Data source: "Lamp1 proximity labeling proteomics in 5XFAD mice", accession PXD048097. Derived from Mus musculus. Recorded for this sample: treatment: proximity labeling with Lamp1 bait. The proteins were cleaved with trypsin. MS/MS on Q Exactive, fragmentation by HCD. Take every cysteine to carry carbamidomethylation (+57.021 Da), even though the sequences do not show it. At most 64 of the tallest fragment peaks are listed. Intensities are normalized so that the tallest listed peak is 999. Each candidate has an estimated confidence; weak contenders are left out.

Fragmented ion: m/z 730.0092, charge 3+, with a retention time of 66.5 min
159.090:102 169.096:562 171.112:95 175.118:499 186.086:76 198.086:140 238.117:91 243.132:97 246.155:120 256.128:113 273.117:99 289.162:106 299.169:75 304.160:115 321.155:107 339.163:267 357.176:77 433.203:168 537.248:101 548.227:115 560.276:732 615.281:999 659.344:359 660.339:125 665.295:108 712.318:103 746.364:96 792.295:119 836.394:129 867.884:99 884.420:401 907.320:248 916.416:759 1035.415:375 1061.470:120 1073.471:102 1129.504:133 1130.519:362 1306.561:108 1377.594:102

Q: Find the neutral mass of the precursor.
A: Result 2187.006 Da; calc: (m/z − 1.00728) × 3.

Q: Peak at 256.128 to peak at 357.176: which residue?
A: The spacing of 101.048 matches threonine (T), whose residue mass is 101.048.

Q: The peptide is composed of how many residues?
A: 20 residues.

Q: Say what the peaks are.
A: 169.096 = b2, 175.118 = y1, 238.117 = b3-H2O, 256.128 = b3, 304.160 = y2, 339.163 = b4-H2O, 357.176 = b4, 433.203 = y3, 548.227 = y4, 792.295 = y6, 867.884 = y15^2, 884.420 = y16-CH4SO^2, 907.320 = y7, 916.416 = y16^2, 1035.415 = y8, 1306.561 = y11, 1377.594 = y12

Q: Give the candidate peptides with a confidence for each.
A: PASTPPIM(+15.99)ASAIKDEDDEER, very high

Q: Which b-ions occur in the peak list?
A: b2, b3 and b4.